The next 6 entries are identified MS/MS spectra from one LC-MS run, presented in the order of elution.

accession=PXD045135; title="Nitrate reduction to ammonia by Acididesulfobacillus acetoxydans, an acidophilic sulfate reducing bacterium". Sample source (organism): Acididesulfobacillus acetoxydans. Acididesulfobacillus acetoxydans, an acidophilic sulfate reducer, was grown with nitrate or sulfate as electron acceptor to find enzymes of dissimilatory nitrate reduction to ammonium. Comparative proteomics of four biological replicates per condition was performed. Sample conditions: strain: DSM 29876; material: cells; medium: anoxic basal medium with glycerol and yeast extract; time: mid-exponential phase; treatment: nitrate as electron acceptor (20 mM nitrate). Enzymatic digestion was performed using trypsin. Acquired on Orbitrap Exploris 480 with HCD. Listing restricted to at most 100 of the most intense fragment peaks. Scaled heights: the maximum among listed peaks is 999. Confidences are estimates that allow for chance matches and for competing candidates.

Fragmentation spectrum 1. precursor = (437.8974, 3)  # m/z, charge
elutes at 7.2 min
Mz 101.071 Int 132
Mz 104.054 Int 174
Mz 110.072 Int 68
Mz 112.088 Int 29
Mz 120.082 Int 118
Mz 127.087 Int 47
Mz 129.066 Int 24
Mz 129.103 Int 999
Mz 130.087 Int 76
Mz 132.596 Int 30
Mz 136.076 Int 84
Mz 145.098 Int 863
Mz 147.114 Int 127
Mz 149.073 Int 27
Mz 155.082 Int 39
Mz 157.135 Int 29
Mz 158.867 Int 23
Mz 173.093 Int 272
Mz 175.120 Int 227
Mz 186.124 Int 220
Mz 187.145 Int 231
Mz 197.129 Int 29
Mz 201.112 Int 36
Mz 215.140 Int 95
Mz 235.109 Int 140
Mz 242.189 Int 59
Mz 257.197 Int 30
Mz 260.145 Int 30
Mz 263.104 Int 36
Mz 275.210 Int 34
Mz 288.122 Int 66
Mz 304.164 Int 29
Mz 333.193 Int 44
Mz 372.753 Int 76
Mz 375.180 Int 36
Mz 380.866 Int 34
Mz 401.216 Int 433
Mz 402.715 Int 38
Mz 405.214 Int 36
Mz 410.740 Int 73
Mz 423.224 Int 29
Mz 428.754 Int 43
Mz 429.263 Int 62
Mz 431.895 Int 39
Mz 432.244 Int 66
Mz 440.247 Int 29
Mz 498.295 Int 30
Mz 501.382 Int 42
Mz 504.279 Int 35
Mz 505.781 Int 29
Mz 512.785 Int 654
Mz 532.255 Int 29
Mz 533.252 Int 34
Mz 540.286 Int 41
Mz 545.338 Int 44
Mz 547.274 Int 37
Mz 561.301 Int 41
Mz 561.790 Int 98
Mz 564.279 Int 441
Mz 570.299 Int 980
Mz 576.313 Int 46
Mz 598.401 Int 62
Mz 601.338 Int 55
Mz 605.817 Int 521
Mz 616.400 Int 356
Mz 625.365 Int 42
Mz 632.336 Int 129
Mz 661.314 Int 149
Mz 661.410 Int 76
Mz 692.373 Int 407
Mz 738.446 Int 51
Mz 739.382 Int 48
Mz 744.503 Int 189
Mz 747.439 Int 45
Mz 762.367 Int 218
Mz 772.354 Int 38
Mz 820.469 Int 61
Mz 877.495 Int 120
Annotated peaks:
mz,ion
175.120,y1
304.164,y2
401.216,y3
201.112,y3++
564.279,y4
692.373,y5
820.469,y6
410.740,y6++
877.495,y7
512.785,y8++
570.299,y9++
605.817,y10++
173.093,b2
288.122,b3
561.790,y9-NH3++
155.082,b2-H2O
145.098,a2
431.895,parent-H2O+++
186.124,internal GK
235.109,internal DF-CO
257.197,internal KK
263.104,internal DF
333.193,internal FGK
112.088,imm. R-NH3
120.082,imm. F
136.076,imm. Y
Candidate: TADFGKKYPER (very high, 99%)
Error: +6.4 ppm
Explained intensity: 57%
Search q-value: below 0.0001
Measured neutral mass: 1310.670 Da
Residues the ladder does not order: none

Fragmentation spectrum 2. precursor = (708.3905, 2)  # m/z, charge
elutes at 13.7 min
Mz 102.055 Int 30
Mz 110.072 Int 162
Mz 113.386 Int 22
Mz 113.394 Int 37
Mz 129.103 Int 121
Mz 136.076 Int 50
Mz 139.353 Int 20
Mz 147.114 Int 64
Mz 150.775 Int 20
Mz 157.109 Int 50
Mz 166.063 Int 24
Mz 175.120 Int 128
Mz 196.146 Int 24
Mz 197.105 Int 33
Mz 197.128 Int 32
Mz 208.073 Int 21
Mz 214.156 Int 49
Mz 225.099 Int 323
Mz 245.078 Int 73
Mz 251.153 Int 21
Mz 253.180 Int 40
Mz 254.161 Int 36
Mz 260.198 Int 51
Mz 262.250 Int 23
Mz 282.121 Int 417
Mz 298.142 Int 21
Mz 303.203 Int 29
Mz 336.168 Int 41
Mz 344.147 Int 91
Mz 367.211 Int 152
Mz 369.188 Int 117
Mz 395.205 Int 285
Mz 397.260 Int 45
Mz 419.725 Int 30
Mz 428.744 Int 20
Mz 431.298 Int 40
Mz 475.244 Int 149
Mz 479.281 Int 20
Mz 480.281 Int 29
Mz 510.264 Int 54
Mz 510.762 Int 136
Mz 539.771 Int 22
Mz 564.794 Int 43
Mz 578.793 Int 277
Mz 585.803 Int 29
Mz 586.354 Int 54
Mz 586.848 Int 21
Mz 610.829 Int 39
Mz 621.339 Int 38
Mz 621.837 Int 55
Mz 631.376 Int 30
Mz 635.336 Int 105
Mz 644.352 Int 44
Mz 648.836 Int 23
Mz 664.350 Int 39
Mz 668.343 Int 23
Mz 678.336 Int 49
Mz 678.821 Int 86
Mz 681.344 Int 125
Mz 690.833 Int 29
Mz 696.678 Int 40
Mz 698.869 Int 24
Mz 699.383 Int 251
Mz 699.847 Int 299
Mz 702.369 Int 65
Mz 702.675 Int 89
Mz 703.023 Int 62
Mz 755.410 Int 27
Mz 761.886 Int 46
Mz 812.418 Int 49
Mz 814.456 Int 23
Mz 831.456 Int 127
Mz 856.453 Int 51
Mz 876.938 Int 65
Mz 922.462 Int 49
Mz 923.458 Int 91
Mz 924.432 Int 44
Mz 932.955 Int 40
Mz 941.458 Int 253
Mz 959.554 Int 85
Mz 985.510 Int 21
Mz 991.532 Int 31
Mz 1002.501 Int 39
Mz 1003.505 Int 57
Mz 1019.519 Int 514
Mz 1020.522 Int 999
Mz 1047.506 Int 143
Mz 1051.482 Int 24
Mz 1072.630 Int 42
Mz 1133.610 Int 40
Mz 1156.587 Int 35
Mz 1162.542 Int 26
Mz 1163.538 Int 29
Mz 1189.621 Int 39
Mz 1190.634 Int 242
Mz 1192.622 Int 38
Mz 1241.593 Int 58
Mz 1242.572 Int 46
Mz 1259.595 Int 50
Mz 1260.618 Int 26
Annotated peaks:
mz,ion
147.114,y1
303.203,y3
431.298,y4
631.376,y6
831.456,y8
959.554,y9
480.281,y9++
1072.630,y10
586.354,y11++
245.078,b2
344.147,b3
856.453,b8
585.803,b11++
635.336,b12++
129.103,y1-H2O
419.725,b8-H2O++
102.055,a1
699.383,parent-H2O++
Candidate: EDVLKEAAEKGVK (high, 90%)
Error: -0.2 ppm
Explained intensity: 15%
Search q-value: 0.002
Measured neutral mass: 1414.766 Da
Residues the ladder does not order: E1-D2, E6-A7
Probably co-isolated: SHGLPPSVYETAR, 2+, precursor 707.37. Ions: y1 175.120, b2 225.099, b3 282.121, b4 395.205, y8 922.462, y9 1019.519, y11 1189.621

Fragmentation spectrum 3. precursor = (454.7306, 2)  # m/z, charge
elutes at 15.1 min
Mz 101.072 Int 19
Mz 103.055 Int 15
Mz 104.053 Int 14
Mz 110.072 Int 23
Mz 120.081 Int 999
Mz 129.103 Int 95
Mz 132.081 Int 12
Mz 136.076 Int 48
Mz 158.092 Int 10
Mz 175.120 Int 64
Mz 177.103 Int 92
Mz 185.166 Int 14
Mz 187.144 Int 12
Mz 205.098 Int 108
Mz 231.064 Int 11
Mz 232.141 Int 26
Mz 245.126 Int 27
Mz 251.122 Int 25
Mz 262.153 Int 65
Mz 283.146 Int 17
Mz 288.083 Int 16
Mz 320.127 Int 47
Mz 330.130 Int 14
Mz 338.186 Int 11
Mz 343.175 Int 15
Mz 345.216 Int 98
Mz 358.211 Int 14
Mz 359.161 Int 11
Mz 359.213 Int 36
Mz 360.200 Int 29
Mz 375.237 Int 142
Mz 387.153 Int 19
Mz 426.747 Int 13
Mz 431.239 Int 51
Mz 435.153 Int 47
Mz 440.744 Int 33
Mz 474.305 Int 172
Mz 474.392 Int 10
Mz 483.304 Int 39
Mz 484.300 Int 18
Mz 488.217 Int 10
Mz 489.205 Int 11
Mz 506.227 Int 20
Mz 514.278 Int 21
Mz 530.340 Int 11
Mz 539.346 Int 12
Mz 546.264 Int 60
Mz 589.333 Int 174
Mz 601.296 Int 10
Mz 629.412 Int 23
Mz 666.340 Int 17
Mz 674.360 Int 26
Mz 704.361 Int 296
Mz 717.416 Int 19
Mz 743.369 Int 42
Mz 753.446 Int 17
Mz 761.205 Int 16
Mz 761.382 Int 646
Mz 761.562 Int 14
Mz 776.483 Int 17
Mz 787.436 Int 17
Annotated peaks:
mz,ion
175.120,y1
262.153,y2
375.237,y3
474.305,y4
589.333,y5
704.361,y6
761.382,y7
205.098,b2
320.127,b3
435.153,b4
158.092,y1-NH3
245.126,y2-NH3
358.211,y3-NH3
743.369,y7-H2O
177.103,a2
231.064,internal DD
288.083,internal GDD
330.130,internal DDV
387.153,internal GDDV
120.081,imm. F
Candidate: FGDDVISR (very high, 99%)
Error: +7.4 ppm
Explained intensity: 75%
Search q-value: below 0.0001
Measured neutral mass: 907.447 Da
Residues the ladder does not order: none
Probably co-isolated: LVRNPHYFLKDAQGR, 4+, precursor 454.25. Ions: y2 232.141, y3 360.200, y4 431.239, b4 483.304, y5 546.264, y6 674.360, b6 717.416

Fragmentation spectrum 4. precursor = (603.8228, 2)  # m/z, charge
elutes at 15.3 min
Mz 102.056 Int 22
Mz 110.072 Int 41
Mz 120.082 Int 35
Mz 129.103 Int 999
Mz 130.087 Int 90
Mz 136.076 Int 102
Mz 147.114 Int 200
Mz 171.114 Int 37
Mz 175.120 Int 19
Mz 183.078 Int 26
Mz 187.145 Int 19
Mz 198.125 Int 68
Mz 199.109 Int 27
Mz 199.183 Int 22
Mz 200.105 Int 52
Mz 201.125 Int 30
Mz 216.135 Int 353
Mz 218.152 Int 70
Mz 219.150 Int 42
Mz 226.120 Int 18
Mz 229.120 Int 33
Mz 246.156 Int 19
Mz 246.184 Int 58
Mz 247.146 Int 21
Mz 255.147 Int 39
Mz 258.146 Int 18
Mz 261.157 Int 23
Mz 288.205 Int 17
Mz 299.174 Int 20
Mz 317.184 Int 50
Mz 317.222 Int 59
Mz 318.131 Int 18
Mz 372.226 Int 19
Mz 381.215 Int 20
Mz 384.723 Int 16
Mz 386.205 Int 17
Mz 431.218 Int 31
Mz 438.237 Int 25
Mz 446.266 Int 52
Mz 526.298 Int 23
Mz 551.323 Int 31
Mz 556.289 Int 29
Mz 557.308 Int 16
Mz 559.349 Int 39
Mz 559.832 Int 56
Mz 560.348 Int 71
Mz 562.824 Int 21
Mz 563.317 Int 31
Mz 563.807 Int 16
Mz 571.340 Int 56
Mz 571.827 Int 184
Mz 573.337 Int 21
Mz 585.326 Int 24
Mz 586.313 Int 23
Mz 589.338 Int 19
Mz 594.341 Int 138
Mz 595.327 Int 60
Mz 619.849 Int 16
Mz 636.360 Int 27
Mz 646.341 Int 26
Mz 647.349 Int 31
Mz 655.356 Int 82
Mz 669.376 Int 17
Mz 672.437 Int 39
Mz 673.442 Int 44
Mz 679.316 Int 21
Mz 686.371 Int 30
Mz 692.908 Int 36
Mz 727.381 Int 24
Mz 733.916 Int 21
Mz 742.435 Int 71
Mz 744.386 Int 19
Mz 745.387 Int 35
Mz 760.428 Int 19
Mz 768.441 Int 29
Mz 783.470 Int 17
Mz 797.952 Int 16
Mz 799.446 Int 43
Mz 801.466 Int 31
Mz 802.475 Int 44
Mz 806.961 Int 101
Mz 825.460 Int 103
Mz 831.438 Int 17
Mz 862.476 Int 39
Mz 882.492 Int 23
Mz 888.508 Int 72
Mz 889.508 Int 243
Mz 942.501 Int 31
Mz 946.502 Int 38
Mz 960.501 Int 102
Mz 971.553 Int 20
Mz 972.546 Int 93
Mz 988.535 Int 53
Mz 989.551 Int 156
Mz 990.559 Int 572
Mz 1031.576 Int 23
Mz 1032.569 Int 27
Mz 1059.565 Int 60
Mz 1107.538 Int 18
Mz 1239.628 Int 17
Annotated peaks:
mz,ion
147.114,y1
261.157,y2
585.326,b5
686.371,b6
799.446,b7
946.502,b8
129.103,y1-H2O
130.087,y1-NH3
882.492,b8-CH4SO
571.827,parent-CH4SO++
Candidate: RMPSITLM(ox)NK (high, 90%)
Error: +4.1 ppm
Explained intensity: 27%
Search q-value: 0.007
Measured neutral mass: 1205.631 Da
Residues the ladder does not order: R1-I5
Probably co-isolated: SKTSEIIEAVK, 2+, precursor 602.85. Ions: b2 216.135, y2 246.184, b3 317.184, y3 317.222, y4 446.266, y5 559.349, b6 646.341, y6 672.437, y8 888.508

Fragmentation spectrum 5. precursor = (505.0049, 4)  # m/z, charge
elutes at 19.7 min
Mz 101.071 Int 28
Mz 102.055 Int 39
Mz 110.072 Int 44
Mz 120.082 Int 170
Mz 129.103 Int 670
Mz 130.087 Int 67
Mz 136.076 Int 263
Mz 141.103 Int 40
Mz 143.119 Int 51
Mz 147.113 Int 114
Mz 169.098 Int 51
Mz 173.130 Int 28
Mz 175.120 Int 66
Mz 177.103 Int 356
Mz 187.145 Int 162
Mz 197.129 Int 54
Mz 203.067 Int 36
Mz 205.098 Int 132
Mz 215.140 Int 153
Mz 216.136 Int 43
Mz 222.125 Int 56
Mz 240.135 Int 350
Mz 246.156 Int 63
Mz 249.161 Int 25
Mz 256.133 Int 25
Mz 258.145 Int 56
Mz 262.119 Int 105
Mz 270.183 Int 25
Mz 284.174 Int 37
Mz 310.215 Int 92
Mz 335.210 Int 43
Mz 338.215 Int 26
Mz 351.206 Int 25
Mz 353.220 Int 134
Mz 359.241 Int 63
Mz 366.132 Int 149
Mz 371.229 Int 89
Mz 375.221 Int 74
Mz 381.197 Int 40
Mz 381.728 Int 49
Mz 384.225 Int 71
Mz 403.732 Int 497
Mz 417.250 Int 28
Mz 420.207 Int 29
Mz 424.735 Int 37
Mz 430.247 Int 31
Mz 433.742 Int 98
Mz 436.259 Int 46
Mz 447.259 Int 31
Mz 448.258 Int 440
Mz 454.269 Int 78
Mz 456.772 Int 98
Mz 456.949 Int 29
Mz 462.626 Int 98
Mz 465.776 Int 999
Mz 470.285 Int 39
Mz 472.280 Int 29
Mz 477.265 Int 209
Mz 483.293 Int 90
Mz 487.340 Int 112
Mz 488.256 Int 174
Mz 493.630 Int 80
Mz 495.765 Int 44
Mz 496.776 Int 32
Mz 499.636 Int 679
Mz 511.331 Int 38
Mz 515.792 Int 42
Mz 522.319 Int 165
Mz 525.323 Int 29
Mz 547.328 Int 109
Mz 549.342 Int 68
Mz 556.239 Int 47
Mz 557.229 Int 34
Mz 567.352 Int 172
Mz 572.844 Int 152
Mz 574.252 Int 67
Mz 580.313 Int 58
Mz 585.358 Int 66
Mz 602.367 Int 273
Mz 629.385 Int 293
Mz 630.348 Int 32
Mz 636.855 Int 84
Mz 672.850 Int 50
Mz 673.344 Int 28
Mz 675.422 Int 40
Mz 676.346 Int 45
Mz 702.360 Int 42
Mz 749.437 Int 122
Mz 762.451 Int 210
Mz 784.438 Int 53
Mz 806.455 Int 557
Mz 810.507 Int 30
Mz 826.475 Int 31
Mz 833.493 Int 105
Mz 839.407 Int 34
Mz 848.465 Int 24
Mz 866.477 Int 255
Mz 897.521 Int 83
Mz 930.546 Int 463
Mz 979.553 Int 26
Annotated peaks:
mz,ion
147.113,y1
284.174,y2
511.331,y4
866.477,y7
433.742,y7++
979.553,y8
672.850,y11++
574.252,b6
129.103,y1-H2O
130.087,y1-NH3
848.465,y7-H2O
424.735,y7-H2O++
169.098,b2-H2O
556.239,b6-H2O
557.229,b6-NH3
102.055,imm. E
110.072,imm. H
136.076,imm. Y
Candidate: VSDGNTVSDYLPEEVKHK (high, 90%)
Error: +5.2 ppm
Explained intensity: 16%
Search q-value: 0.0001
Measured neutral mass: 2015.990 Da
Residues the ladder does not order: V1-T6, S8-Y10, P12-E14, V15-K16
Probably co-isolated: EKITIPASKVPGFK, 3+, precursor 505.64. Ions: b2 258.145, y3 351.206, b3 371.229, y4 448.258, b4 472.280, y5 547.328, y6 675.422, y7 762.451, y8 833.493, y9 930.546

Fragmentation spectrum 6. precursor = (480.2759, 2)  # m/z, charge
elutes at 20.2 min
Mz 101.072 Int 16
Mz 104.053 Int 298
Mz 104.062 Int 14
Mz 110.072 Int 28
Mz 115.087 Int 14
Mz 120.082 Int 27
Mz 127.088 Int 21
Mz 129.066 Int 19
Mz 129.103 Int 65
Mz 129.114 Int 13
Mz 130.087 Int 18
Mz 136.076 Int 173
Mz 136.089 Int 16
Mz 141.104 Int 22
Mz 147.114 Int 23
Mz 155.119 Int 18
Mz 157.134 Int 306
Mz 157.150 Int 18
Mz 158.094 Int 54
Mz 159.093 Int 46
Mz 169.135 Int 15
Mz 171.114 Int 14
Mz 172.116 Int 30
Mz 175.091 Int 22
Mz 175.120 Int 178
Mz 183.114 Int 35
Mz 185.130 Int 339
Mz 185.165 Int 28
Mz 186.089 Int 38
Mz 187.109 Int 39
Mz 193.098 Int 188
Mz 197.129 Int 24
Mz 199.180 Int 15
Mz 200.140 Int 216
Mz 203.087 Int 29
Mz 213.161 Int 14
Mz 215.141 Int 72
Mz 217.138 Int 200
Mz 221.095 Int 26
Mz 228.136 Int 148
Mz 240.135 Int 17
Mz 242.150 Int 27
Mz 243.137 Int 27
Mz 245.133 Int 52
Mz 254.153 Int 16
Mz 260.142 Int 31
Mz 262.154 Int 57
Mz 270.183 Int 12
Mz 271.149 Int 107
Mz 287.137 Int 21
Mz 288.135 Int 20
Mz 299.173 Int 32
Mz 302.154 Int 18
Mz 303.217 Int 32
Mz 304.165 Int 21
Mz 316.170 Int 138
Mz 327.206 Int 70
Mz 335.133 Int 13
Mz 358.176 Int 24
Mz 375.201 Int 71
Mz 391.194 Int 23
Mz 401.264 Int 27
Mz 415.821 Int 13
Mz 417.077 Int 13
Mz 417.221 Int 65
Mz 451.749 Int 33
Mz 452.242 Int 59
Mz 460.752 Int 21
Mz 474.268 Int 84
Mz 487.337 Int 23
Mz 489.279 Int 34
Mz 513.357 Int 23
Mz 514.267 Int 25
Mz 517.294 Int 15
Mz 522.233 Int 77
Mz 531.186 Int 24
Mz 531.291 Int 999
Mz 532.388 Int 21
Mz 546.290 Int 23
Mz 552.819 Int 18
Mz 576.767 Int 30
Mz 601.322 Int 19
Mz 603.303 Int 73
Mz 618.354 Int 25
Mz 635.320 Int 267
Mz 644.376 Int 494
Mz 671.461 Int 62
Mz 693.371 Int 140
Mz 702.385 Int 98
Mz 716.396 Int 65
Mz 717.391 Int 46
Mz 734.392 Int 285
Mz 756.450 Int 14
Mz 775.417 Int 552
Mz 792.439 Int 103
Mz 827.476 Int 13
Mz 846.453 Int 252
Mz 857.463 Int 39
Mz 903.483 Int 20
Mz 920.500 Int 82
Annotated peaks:
mz,ion
175.120,y1
304.165,y2
375.201,y3
474.268,y4
531.291,y5
644.376,y6
775.417,y7
846.453,y8
185.130,b2
316.170,b3
158.094,y1-NH3
287.137,y2-NH3
358.176,y3-NH3
514.267,y5-NH3
157.134,a2
171.114,internal IG
175.091,internal AM-CO
203.087,internal AM
217.138,internal MI-CO
245.133,internal MI
270.183,internal IGV
302.154,internal MIG
104.053,imm. M
129.114,imm. R
Candidate: LAMIGVAER (very high, 99%)
Error: +10.7 ppm
Explained intensity: 53%
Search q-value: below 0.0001
Measured neutral mass: 958.537 Da
Residues the ladder does not order: none
Probably co-isolated: NLVLMESR, 2+, precursor 481.26. Ions: b2 228.136, y2 262.154, b3 327.206, y3 391.194, y4 522.233, y5 635.320, y6 734.392